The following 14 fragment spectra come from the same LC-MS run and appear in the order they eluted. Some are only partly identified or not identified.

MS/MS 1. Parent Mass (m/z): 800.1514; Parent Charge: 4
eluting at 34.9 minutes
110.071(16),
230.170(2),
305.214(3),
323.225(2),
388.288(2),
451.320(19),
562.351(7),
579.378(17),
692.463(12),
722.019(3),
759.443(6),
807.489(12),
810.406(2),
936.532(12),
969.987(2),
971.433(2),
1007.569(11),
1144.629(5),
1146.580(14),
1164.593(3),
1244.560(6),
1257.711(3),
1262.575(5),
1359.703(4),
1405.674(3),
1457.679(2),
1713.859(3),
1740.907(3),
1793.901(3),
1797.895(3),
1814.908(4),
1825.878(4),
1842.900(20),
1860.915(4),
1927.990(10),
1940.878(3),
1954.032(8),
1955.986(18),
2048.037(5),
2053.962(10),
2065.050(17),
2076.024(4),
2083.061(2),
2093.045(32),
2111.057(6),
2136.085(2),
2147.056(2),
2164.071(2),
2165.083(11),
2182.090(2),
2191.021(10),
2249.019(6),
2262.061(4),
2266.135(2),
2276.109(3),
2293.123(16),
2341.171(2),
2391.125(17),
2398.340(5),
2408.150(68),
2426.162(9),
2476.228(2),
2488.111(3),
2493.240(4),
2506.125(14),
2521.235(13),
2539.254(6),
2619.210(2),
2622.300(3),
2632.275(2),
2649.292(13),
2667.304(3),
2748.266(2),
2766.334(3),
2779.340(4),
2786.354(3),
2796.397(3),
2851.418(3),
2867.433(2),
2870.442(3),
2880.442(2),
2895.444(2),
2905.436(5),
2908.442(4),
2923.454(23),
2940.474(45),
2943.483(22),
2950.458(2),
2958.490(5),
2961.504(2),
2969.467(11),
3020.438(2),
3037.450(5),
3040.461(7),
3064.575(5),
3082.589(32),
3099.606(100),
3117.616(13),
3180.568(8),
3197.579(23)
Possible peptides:
1) [TMTpro]-RTQS[Phospho]SGQDGRPQEELHAEDLQK[TMTpro] (45%)
2) [TMTpro]-RTQSS[Phospho]GQDGRPQEELHAEDLQK[TMTpro] (15%)
3) [TMTpro]-RT[Phospho]QSSGQDGRPQEELHAEDLQK[TMTpro] (10%)
Localization is not certain.
Annotation (top candidate):
110.071: Imm-H
305.214: whole tag
451.320: y1
562.351: y2-NH3
579.378: y2
692.463: y3
759.443: b4-H3PO4
807.489: y4
936.532: y5
1007.569: y6
1144.629: y7
1146.580: b8-H3PO4
1244.560: b8
1257.711: y8
1359.703: b10-H3PO4
1457.679: b10
1713.859: b13-H3PO4
1740.907: y12
1842.900: b14-H3PO4
1940.878: b14
1954.032: y14
1955.986: b15-H3PO4
2053.962: b15
2093.045: b16-H3PO4
2164.071: b17-H3PO4
2191.021: b16
2262.061: b17
2293.123: b18-H3PO4
2341.171: y18
2408.150: b19-H3PO4
2488.111: b19-H2O
2506.125: b19
2521.235: b20-H3PO4
2619.210: b20
2649.292: b21-H3PO4
3197.579: parent

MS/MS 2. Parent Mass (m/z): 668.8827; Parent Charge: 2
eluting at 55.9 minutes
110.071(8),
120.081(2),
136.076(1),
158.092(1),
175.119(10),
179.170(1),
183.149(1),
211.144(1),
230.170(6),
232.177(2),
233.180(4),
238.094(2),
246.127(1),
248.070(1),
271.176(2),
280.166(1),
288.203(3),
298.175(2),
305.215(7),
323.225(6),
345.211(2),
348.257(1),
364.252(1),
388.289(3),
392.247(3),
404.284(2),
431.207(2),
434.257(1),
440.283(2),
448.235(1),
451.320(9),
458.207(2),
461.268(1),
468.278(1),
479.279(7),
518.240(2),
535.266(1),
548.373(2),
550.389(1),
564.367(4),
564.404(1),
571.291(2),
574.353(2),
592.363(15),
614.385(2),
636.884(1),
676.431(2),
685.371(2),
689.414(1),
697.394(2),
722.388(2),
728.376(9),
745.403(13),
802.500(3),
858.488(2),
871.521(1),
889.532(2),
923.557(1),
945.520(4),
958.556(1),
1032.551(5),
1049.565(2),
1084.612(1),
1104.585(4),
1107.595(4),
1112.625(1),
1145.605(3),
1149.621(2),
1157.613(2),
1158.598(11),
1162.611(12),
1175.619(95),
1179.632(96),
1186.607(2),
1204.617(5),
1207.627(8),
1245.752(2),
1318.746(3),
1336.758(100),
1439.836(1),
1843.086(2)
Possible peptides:
1) [TMTpro]-SSIPLSC[Carbamidomethyl]IR (99%)
Specificity: one end was not made by the enzyme
Annotation:
158.092: y1-NH3
175.119: y1
271.176: y2-NH3
288.203: y2
305.215: whole tag
364.252: a1
392.247: b1
431.207: y3-NH3
448.235: y3
461.268: b2-H2O
479.279: b2
518.240: y4-NH3
535.266: y4
564.367: a3
574.353: b3-H2O
592.363: b3
689.414: b4
728.376: y6-NH3
745.403: y6
802.500: b5
858.488: y7
871.521: b6-H2O
889.532: b6
945.520: y8
1049.565: b7
1336.758: parent

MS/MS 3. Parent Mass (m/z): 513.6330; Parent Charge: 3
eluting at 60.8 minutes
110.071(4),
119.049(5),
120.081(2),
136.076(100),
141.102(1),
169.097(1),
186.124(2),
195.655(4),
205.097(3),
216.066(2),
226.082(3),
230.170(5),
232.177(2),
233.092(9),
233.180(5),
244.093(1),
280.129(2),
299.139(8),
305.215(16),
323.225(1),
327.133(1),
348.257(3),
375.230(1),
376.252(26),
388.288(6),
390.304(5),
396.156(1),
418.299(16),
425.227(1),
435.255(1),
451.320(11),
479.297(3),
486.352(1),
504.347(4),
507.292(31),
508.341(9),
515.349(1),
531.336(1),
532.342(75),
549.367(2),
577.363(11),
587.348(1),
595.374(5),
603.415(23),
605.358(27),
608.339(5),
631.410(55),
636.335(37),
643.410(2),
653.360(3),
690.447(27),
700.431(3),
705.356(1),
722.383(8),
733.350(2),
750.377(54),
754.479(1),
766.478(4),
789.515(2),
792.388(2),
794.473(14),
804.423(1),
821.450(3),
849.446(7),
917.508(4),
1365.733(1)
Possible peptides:
1) [TMTpro]-AMENVLS[Dehydrated]GK[TMTpro] (60%)
Annotation:
305.215: whole tag
348.257: a1
376.252: b1
451.320: y1
479.297: a2
507.292: b2
508.341: y2
577.363: y3
608.339: a3
636.335: b3
690.447: y4
722.383: a4
733.350: b4-NH3
750.377: b4
789.515: y5
821.450: a5
849.446: b5

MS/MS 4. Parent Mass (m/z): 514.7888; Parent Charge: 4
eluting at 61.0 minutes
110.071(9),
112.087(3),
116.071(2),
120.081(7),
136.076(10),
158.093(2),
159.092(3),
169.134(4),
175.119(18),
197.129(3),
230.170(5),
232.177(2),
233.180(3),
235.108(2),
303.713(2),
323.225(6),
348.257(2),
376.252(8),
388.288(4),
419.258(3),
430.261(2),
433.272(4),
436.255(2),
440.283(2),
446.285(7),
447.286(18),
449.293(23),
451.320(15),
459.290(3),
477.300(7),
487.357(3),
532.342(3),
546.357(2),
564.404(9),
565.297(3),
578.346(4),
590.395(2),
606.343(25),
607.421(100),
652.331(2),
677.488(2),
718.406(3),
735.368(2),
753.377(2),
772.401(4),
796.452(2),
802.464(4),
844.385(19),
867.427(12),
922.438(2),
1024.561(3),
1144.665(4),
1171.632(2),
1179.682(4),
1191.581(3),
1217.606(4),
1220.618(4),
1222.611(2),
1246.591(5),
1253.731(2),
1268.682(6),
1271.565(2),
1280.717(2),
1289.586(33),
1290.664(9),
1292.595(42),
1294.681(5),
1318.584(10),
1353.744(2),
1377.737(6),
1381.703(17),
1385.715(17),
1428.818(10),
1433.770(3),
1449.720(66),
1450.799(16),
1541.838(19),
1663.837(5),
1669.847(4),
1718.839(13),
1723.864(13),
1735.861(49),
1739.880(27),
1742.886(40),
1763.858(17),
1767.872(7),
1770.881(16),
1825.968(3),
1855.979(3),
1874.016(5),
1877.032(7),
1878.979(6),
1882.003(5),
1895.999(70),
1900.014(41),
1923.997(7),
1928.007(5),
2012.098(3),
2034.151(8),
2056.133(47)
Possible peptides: unknown

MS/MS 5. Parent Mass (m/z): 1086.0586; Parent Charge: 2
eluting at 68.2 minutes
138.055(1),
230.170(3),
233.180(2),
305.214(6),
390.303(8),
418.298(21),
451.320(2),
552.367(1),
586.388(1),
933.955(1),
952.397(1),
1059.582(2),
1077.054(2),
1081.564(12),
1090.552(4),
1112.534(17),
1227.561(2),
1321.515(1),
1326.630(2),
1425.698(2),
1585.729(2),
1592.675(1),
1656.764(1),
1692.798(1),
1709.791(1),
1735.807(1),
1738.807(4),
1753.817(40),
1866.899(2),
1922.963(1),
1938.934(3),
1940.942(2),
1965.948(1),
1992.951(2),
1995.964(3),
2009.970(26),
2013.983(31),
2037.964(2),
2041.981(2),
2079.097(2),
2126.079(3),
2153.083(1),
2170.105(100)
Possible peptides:
1) [TMTpro]-LPAC[Carbamidomethyl]VVDC[Carbamidomethyl]GTGYTK[TMTpro] with a sodium ion in place of a proton (+21.982 Da) (unlocalised) (90%)
Annotation:
305.214: whole tag
390.303: a1
418.298: b1
451.320: y1
552.367: y2
586.388: b3
1077.054: parent-H2O^2
1081.564: b7
1090.552: y7
1227.561: y8
1326.630: y9
1425.698: y10
1585.729: y11
1656.764: y12
1735.807: y13-H2O
1753.817: y13

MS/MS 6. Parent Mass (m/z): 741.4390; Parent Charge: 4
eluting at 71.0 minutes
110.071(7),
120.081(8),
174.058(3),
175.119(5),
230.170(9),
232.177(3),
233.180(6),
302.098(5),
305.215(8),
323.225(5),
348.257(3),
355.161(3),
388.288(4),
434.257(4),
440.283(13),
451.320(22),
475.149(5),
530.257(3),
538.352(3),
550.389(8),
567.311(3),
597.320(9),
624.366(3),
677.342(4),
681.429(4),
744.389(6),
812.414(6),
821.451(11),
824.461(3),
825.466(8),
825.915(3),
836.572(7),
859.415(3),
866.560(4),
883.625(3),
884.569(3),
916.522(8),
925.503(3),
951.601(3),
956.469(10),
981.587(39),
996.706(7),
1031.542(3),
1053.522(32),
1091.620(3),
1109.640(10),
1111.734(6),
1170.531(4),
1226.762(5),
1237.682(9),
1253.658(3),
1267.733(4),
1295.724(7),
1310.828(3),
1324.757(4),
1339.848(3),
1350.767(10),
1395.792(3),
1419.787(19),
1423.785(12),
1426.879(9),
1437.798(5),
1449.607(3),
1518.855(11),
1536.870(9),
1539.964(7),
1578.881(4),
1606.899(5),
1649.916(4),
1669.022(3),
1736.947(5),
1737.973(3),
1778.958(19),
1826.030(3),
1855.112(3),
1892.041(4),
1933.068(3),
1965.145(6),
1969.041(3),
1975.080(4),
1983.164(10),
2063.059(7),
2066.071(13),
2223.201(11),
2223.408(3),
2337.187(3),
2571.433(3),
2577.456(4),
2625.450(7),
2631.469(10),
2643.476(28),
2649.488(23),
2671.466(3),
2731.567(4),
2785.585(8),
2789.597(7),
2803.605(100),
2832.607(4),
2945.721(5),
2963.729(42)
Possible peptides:
1) [TMTpro]-EK[TMTpro]N[Deamidated]QWQLSLDDLK[TMTpro]K[TMTpro] (98%)
Annotation:
305.215: whole tag
434.257: b1
451.320: y1
866.560: b2
883.625: y2
981.587: b3
996.706: y3
1109.640: b4
1111.734: y4
1226.762: y5
1267.733: a5
1295.724: b5
1339.848: y6
1395.792: a6
1423.785: b6
1426.879: y7
1518.855: b7-H2O
1536.870: b7
1539.964: y8
1965.145: y11-NH3

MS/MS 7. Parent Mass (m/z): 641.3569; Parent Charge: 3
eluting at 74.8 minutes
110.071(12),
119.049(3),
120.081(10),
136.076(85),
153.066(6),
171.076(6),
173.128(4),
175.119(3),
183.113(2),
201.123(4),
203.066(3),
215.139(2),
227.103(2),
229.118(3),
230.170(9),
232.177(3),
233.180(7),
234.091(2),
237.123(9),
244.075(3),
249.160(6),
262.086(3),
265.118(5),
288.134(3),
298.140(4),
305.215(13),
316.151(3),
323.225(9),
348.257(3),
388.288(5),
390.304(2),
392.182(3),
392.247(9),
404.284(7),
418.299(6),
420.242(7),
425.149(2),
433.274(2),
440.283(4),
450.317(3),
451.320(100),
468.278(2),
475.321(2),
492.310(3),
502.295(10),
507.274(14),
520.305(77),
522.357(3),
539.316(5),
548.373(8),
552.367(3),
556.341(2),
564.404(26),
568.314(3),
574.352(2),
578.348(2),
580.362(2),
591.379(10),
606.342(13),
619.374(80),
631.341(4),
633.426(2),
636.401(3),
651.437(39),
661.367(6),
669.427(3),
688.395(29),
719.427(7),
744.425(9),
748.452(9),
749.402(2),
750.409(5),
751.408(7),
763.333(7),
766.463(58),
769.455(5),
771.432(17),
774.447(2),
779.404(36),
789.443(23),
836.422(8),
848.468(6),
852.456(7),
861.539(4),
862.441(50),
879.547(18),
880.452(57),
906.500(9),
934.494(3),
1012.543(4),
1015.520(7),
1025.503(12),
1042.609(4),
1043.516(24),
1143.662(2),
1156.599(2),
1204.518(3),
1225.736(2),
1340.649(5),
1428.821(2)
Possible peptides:
1) [TMTpro]-SQVC[Carbamidomethyl]TYLDSLK[TMTpro] (99%)
Specificity: one end was not made by the enzyme
Annotation:
136.076: Imm-Y
173.128: int. SL-CO
183.113: int. SL-H2O
201.123: int. SL
203.066: int. DS
229.118: int. LD
234.091: int. C[Carbamidomethyl]T-CO
237.123: int. TY-CO
244.075: int. C[Carbamidomethyl]T-H2O
262.086: int. C[Carbamidomethyl]T
265.118: int. TY
298.140: int. LDS-H2O
305.215: whole tag
316.151: int. LDS
392.182: int. YLD
392.247: b1
425.149: int. C[Carbamidomethyl]TY
451.320: y1
492.310: a2
502.295: b2-H2O
520.305: b2
564.404: y2
591.379: a3
619.374: b3
633.426: y3-H2O
651.437: y3
748.452: y4-H2O
751.408: a4
766.463: y4
779.404: b4
852.456: a5
861.539: y5-H2O
862.441: b5-H2O
879.547: y5
880.452: b5
1015.520: a6
1025.503: b6-H2O
1042.609: y6
1043.516: b6
1143.662: y7
1156.599: b7
1340.649: b9-H2O

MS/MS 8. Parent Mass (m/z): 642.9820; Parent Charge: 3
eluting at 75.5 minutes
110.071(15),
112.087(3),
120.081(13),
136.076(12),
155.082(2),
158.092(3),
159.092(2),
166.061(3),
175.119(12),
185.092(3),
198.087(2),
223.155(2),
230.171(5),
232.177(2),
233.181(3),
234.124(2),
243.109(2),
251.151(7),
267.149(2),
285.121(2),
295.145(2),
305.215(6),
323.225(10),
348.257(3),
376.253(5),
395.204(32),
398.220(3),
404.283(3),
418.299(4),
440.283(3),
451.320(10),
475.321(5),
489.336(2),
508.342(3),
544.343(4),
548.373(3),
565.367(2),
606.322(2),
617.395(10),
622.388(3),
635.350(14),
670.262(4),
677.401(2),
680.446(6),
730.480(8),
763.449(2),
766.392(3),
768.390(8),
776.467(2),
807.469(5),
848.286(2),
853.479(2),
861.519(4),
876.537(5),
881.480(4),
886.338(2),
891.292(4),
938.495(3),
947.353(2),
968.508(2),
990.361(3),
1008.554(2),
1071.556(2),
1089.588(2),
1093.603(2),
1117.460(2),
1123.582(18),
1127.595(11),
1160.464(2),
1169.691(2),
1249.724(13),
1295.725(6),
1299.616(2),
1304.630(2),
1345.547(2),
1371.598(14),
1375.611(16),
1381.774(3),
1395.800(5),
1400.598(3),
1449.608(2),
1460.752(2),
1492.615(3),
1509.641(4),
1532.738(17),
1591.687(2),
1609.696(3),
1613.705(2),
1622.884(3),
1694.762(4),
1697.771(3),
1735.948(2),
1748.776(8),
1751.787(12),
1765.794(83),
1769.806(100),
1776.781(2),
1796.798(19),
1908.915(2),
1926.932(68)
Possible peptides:
1) [TMTpro]-LFGQGLVSEC[Carbamidomethyl]DYGR with a sodium ion in place of a proton (+21.982 Da); the site is not settled (90%)
Annotation:
112.087: Imm-R-NH3
120.081: Imm-F
136.076: Imm-Y
158.092: y1-NH3
175.119: y1
305.215: whole tag
395.204: y3
418.299: b1
565.367: b2
622.388: b3
670.262: y5
807.469: b5
891.292: y7-NH3
990.361: y8-NH3
1160.464: y10-NH3
1345.547: y12-NH3
1492.615: y13-NH3
1509.641: y13
1532.738: b11
1926.932: parent

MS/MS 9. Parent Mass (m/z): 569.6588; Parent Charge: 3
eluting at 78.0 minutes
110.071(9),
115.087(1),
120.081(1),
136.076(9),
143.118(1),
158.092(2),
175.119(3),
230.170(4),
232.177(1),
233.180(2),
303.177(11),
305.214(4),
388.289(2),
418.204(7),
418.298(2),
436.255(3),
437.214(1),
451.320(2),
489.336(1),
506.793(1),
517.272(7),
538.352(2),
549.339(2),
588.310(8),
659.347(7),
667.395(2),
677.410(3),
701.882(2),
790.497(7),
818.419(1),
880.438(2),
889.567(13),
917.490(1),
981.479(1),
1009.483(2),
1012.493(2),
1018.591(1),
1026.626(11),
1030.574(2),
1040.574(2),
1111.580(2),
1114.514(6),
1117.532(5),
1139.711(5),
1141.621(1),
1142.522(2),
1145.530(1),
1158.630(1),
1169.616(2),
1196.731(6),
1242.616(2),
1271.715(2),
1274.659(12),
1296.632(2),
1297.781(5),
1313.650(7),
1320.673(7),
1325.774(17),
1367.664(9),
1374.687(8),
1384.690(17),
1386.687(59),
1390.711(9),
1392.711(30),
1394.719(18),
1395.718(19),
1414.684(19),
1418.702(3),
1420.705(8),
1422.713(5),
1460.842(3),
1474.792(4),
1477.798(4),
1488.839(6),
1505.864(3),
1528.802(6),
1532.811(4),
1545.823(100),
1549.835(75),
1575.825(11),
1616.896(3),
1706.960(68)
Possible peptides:
1) [TMTpro]-MLQLVEESK[TMTpro] with a sodium ion in place of a proton (+21.982 Da) (unlocalised) (40%)
Annotation:
305.214: whole tag
436.255: b1
451.320: y1
538.352: y2
549.339: b2
667.395: y3
818.419: y4
917.490: y5
1030.574: y6
1040.574: b6
1141.621: a7
1158.630: y7
1169.616: b7
1271.715: y8
1706.960: parent

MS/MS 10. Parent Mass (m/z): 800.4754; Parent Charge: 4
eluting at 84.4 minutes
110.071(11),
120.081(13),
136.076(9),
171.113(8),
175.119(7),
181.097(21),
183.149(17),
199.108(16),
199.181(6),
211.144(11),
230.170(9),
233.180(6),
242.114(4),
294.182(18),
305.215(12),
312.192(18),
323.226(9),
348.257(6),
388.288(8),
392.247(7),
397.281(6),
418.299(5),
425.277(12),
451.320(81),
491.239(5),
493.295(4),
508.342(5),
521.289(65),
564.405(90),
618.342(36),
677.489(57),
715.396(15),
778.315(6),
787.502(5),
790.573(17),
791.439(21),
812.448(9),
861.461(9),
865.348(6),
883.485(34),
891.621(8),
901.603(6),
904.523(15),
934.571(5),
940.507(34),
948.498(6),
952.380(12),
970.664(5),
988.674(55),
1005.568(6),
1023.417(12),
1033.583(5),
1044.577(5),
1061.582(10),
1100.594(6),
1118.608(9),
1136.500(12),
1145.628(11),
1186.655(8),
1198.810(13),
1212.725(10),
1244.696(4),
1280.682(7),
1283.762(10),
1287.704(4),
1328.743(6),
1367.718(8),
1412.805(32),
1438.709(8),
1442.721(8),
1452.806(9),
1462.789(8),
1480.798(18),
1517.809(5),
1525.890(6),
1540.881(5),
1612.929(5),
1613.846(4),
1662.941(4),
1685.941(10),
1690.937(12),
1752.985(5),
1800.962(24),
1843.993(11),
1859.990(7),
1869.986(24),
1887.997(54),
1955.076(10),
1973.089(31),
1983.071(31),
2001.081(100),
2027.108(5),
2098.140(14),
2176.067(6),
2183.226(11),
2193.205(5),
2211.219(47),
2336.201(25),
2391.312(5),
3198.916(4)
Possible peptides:
1) [TMTpro]-SEPPPAGPSEK[TMTpro]N[Deamidated]SIPIPTIIIK[TMTpro] (98%)
Annotation:
171.113: int. PT-CO
181.097: int. PT-H2O
183.149: int. IP-CO
199.108: int. PT
211.144: int. IP
242.114: int. GPS
294.182: int. IPT-H2O
305.215: whole tag
312.192: int. IPT
392.247: b1
425.277: int. IPTI
451.320: y1
493.295: a2
521.289: b2
564.405: y2
618.342: b3
677.489: y3
715.396: b4
790.573: y4
812.448: b5
861.461: int. PSEK[TMTpro]N[Deamidated]
883.485: b6
891.621: y5
940.507: b7
948.498: int. PSEK[TMTpro]N[Deamidated]S
970.664: y6-H2O
988.674: y6
1145.628: b17-H2O^2
1198.810: y8
1685.941: b11
1800.962: b12
1859.990: a13
1869.986: b13-H2O
1887.997: b13
1973.089: a14
1983.071: b14-H2O
2001.081: b14
2098.140: b15
2183.226: a16
2193.205: b16-H2O
2211.219: b16
2391.312: b18-H2O

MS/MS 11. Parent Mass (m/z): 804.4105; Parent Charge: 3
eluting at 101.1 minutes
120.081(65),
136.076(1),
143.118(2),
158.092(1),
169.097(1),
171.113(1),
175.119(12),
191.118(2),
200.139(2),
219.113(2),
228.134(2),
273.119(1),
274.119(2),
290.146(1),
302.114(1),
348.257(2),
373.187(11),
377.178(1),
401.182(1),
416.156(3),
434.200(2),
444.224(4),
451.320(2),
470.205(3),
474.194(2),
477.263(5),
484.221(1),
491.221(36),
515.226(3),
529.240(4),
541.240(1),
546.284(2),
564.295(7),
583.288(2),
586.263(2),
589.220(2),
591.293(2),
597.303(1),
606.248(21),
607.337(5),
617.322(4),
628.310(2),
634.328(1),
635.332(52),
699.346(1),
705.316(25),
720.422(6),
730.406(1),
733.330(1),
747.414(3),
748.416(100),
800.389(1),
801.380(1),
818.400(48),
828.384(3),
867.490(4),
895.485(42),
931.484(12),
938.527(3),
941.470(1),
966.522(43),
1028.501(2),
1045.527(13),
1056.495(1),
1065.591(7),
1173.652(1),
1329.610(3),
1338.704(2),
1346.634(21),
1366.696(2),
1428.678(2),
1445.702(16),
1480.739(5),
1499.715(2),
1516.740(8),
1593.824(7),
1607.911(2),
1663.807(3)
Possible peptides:
1) [TMTpro]-GDSALFAVN[Ammonia-loss]GFNILVDGGSDR (70%)
Annotation:
120.081: Imm-F
143.118: int. AV-CO
158.092: y1-NH3
171.113: int. AV
175.119: y1
191.118: int. FA-CO
200.139: int. NI-CO
219.113: int. FA
228.134: int. NI
273.119: y2-NH3
290.146: y2
302.114: int. N[Ammonia-loss]GF
377.178: y3
401.182: int. VN[Ammonia-loss]GF
416.156: int. N[Ammonia-loss]GFN
434.200: y4
474.194: y5-NH3
477.263: b2
491.221: y5
546.284: b3-H2O
564.295: b3
589.220: y6-NH3
606.248: y6
607.337: a4
617.322: b4-H2O
635.332: b4
705.316: y7
720.422: a5
730.406: b5-H2O
748.416: b5
800.389: y8-H2O
801.380: y8-NH3
818.400: y8
867.490: a6
895.485: b6
931.484: y9
938.527: a7
966.522: b7
1028.501: y10-NH3
1045.527: y10
1065.591: b8
1329.610: y13-NH3
1338.704: a11
1346.634: y13
1366.696: b11
1428.678: y14-NH3
1445.702: y14
1480.739: b12
1499.715: y15-NH3
1516.740: y15
1593.824: b13
1663.807: y16

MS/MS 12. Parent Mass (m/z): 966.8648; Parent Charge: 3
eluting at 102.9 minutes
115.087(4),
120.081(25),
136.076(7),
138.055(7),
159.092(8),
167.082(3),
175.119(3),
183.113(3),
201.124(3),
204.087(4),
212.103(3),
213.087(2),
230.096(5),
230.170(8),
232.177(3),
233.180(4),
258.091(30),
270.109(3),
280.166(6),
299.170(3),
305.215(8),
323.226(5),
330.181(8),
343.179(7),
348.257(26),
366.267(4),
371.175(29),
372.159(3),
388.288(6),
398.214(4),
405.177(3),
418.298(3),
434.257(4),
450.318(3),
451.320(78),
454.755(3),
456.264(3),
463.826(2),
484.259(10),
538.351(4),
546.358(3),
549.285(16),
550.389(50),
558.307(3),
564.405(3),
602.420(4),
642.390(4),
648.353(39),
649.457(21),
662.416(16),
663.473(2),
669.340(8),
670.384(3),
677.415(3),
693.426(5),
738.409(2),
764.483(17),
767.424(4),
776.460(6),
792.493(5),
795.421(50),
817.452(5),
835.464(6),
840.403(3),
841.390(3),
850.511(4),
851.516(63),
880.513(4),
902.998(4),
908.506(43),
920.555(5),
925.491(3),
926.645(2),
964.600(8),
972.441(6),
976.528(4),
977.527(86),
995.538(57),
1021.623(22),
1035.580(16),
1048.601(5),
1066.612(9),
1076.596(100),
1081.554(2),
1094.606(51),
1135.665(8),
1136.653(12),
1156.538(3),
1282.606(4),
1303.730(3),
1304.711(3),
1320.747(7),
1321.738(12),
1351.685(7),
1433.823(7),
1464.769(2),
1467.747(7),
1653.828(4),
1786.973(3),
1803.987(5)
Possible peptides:
1) [TMTpro]-EDVFLSVPC[Carbamidomethyl]ILGQN[Deamidated]GISDVVK[TMTpro] (95%)
Annotation:
120.081: Imm-F
183.113: int. LS-H2O
201.124: int. LS
230.096: int. PC[Carbamidomethyl]-CO
258.091: int. PC[Carbamidomethyl]
299.170: int. LGQ
305.215: whole tag
371.175: int. PC[Carbamidomethyl]I
434.257: b1
451.320: y1
484.259: int. PC[Carbamidomethyl]IL
549.285: b2
550.389: y2
648.353: b3
649.457: y3
669.340: int. PC[Carbamidomethyl]ILGQ
764.483: y4
767.424: a4
795.421: b4
851.516: y5
880.513: a5
902.998: y14^2
908.506: b5
964.600: y6
977.527: b6-H2O
995.538: b6
1021.623: y7
1066.612: a7
1076.596: b7-H2O
1094.606: b7
1136.653: y8
1303.730: y10-H2O
1304.711: y10-NH3
1321.738: y10
1351.685: b9
1464.769: b10
1786.973: y14-H2O

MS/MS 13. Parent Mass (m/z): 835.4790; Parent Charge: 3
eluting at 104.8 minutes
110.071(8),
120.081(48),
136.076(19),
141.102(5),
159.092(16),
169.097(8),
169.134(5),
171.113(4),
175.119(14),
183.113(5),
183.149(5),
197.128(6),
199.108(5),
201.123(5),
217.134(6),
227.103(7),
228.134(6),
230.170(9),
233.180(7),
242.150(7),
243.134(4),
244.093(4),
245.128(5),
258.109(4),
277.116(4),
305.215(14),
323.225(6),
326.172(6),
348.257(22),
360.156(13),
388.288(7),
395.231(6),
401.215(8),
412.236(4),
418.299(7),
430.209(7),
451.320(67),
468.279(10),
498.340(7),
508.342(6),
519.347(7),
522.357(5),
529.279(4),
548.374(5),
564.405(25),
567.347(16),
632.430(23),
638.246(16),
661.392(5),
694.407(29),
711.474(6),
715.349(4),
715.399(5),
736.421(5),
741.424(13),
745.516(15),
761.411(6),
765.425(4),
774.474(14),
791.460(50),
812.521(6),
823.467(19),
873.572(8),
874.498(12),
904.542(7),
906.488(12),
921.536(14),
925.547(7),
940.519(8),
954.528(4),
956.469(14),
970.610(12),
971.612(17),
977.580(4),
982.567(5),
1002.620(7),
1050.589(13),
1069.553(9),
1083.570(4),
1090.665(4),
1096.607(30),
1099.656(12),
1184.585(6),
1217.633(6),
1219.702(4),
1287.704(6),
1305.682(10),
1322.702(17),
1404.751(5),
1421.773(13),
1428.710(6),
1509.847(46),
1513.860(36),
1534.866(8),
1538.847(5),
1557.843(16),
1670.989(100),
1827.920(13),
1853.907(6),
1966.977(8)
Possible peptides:
1) [TMTpro]-TLIIQEMDGVEPVLYPLLR with an M+1 precursor (90%)
Annotation:
136.076: Imm-Y
175.119: y1
305.215: whole tag
498.340: y4
519.347: b2
632.430: b3
745.516: b4
873.572: b5
970.610: y8
971.612: y8 M+1
1002.620: b6
1099.656: y9
1287.704: b9-H2O

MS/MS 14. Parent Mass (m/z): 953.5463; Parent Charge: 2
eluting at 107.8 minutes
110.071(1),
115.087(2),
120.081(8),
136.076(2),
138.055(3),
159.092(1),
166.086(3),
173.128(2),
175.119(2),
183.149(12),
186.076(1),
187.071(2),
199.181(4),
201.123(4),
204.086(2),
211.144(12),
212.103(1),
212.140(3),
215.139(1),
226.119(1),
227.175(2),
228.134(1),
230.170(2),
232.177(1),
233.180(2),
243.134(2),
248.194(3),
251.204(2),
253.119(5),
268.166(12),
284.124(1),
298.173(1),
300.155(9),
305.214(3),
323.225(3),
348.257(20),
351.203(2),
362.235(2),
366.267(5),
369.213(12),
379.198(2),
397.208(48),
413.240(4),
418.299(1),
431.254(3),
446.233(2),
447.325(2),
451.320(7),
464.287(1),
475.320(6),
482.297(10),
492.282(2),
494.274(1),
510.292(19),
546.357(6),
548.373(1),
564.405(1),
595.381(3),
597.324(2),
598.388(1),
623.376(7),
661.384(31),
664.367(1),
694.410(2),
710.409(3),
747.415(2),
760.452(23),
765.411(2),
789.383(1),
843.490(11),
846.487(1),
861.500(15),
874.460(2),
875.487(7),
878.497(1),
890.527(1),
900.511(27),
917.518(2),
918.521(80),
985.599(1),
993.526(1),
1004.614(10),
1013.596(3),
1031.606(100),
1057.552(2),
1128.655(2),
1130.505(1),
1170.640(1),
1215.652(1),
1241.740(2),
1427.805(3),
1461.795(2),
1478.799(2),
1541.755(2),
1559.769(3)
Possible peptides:
1) [TMTpro]-GIADVTGIPLGEIISF (99%)
Specificity: one end was not made by the enzyme
Annotation:
120.081: Imm-F
166.086: y1
173.128: int. VT-CO
183.149: int. IP-CO
187.071: int. AD
199.181: int. II-CO
201.123: int. VT
211.144: int. IP
215.139: int. EI-CO
227.175: int. II
243.134: int. EI
253.119: y2
268.166: int. GIP
300.155: int. IAD
305.214: whole tag
362.235: b1
369.213: int. TGIP
397.208: int. PLGE
413.240: int. LGEI
447.325: a2
475.320: b2
510.292: int. PLGEI
546.357: b3
623.376: int. PLGEII
661.384: b4
760.452: b5
843.490: b6-H2O
861.500: b6
875.487: y8
890.527: a7
900.511: b7-H2O
918.521: b7
1013.596: b8-H2O
1031.606: b8
1128.655: b9
1241.740: b10
1427.805: b12

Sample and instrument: Sample species: Rattus norvegicus. Sample details: material: hippocampus; time: aged (70 weeks old at start); tmt mix: ethanol gavage and water gavage rats; fraction: 8. The enzyme used for digestion was trypsin. Run on Q Exactive HF.